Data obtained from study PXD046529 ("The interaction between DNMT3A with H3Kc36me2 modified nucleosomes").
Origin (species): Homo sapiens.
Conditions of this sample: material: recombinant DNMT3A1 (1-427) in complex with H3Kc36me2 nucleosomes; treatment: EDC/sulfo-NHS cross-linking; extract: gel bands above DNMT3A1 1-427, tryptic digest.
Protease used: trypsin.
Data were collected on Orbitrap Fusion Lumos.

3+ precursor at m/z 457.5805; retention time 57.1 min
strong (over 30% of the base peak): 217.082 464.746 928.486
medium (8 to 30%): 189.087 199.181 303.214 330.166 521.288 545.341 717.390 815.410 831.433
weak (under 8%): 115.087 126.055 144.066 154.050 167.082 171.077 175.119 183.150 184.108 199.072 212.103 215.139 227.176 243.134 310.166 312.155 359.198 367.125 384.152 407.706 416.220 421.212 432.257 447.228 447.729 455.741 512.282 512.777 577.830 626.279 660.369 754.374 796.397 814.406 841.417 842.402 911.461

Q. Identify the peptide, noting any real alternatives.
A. SELLPNGDLEKR
Match probability: 99%
Next best: n/a

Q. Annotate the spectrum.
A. 175.119 is y1, 303.214 is y2, 432.257 is y3, 545.341 is y4, 660.369 is y5, 717.390 is y6, 359.198 is y6 2+, 831.433 is y7, 416.220 is y7 2+, 928.486 is y8, 464.746 is y8 2+, 521.288 is y9 2+, 577.830 is y10 2+, 217.082 is b2, 330.166 is b3, 814.406 is y7-NH3, 407.706 is y7-NH3 2+, 911.461 is y8-NH3, 455.741 is y8-H2O 2+, 512.282 is y9-H2O 2+, 512.777 is y9-NH3 2+, 199.072 is b2-H2O, 312.155 is b3-H2O, 189.087 is a2, 184.108 is internal PN-CO, 199.181 is internal LL-CO, 212.103 is internal PN, 215.139 is internal EL-CO, 227.176 is internal LL, 243.134 is internal EL, 384.152 is internal PNGD, 626.279 is internal PNGDLE

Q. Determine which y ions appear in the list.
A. y1, y2, y3, y4, y5, y6, y7, y8, y9 and y10.

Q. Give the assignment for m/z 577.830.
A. That's y10 2+ at m/z 577.830, in other words the last 10 residues (LLPNGDLEKR), charge 2+.

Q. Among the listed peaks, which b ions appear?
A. b2 and b3.